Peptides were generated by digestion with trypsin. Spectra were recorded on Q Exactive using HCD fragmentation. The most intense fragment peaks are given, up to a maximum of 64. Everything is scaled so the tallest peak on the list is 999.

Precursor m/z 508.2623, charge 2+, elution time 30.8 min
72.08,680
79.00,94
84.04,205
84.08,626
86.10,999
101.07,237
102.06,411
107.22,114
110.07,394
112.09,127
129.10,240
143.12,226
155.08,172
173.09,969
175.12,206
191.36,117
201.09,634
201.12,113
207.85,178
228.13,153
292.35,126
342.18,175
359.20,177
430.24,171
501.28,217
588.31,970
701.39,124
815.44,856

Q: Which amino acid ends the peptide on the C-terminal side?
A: It is arginine (R).

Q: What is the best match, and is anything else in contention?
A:
1. AEGGLSAAPSR (high)

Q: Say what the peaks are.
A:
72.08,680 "?"
79.00,94 "?"
84.04,205 "immonium E-H2O"
84.08,626 "?"
86.10,999 "immonium L/I"
101.07,237 "?"
102.06,411 "immonium E"
107.22,114 "?"
110.07,394 "?"
112.09,127 "immonium R-NH3"
129.10,240 "?"
143.12,226 "?"
155.08,172 "?"
173.09,969 "a(2)"
175.12,206 "y(1)"
191.36,117 "?"
201.09,634 "b(2)"
201.12,113 "LS internal"
207.85,178 "?"
228.13,153 "GGL internal"
292.35,126 "?"
342.18,175 "y(3)-NH3"
359.20,177 "y(3)"
430.24,171 "y(4)"
501.28,217 "y(5)"
588.31,970 "y(6)"
701.39,124 "y(7)"
815.44,856 "?"

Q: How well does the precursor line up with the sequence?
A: The m/z should be 508.2620 in theory, so the error is +0.6 ppm.

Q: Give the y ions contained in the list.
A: y1, y3, y4, y5, y6 and y7.

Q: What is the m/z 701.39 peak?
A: The ion y(7) accounts for m/z 701.39: the last 7 residues (LSAAPSR), charge 1+.